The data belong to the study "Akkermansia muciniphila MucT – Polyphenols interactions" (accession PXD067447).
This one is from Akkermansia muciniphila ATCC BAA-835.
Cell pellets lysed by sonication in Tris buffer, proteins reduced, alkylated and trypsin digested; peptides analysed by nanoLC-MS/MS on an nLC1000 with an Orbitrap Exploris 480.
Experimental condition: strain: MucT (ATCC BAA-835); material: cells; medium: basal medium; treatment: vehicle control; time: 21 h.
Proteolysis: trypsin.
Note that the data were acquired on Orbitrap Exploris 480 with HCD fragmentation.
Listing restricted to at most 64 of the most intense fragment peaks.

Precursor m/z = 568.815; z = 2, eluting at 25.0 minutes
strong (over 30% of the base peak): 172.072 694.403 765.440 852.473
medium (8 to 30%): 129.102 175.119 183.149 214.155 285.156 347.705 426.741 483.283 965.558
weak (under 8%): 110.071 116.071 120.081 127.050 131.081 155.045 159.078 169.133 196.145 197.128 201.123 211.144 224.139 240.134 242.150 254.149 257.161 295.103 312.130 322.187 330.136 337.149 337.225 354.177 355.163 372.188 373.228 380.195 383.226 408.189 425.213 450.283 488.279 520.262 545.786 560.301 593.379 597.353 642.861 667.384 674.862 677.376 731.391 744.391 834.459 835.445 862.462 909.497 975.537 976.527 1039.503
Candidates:
1. GNISAPFKFR	high, 99%
Modifications: none
Formula: C53H81N15O13
Calculated mass: 1135.6138 Da
Explained intensity: 72%
Bond coverage: 8 of 9
Protein: DUF177 domain-containing protein (Amuc_0267, B2UMG1)
Position in protein: 57-66
Stretches of unproven order: G1-N2
Peak labels: 175.119 is y1 +R, 322.187 is y2 +F, 450.283 is y3 +K, 597.353 is y4 +F, 694.403 is y5 +P, 347.705 is y5++, 765.440 is y6 +A, 383.226 is y6++, 852.473 is y7 +S, 426.741 is y7++, 965.558 is y8 +I, 483.283 is y8++, 172.072 is b2 +GN, 285.156 is b3 +I, 372.188 is b4 +S, 677.376 is y5-NH3, 834.459 is y7-H2O, 835.445 is y7-NH3, 155.045 is b2-NH3, 354.177 is b4-H2O, 355.163 is b4-NH3, 425.213 is b5-H2O, 257.161 is a3, 560.301 is precursor-NH3++, 131.081 is int. SA-CO, 159.078 is int. SA, 201.123 is int. IS, 120.081 is Imm-F